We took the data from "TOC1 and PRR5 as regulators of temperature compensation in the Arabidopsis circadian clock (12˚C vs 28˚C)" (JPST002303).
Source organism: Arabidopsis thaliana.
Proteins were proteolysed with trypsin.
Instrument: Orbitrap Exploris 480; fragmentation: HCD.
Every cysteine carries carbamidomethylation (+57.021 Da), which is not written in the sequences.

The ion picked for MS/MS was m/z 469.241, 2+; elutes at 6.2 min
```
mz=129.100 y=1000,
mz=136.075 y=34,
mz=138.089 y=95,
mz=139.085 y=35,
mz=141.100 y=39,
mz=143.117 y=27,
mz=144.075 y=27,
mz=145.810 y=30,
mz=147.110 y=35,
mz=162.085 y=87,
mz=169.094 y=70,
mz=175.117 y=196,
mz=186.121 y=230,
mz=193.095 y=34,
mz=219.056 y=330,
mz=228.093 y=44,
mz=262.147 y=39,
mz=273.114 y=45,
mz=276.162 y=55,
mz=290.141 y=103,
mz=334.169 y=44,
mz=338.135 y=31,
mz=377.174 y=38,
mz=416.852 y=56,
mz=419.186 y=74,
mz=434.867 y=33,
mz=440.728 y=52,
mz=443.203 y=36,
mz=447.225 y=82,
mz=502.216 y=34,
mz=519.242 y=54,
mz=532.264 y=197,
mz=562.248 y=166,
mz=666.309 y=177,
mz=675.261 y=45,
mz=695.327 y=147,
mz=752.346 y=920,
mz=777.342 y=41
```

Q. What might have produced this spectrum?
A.
1) GKGYLEDR: 0.99

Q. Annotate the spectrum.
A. 136.075 is Imm-Y, 169.094 is b2-17, 175.117 is y1, 186.121 is b2, 273.114 is y2-17, 290.141 is y2, 334.169 is int(GYL), 419.186 is y3, 440.728 is y7(2+), 532.264 is y4, 695.327 is y5, 752.346 is y6

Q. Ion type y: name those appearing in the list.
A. y1, y2, y3, y4, y5, y6 and y7.

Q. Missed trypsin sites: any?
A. Cleavage did not occur after K2; the total is 1.

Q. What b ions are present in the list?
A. b2.

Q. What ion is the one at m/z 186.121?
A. The peak at m/z 186.121 comes from b2, that is, the first 2 residues (GK), charge 1+.